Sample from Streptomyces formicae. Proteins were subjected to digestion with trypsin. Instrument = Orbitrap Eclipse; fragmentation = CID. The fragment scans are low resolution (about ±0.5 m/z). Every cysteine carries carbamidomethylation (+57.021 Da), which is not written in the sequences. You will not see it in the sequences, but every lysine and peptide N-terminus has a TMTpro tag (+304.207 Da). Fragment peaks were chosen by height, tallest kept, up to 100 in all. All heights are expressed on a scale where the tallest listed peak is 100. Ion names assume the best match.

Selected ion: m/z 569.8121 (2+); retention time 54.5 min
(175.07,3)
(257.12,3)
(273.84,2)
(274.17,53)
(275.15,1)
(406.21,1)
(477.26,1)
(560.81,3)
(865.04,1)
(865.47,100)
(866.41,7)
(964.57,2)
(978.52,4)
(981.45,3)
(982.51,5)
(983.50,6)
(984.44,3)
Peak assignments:
mz,ion
175.07,y1
274.17,y2
406.21,b1
477.26,b2
865.47,b5
964.57,b6
257.12,y2-17
560.81,parent-18^2+
866.41,b5 isotope
Peptide matches: {"TAWSDVR": "98%"}
Modified residues: only the fixed ones
Intensity explained: 88%
Bonds covered: 4 of 6
From protein: fumarylacetoacetase (KY5_4722c, A0A291QD69)
Protein positions: 93-99
Residues the ladder does not order: W3-D5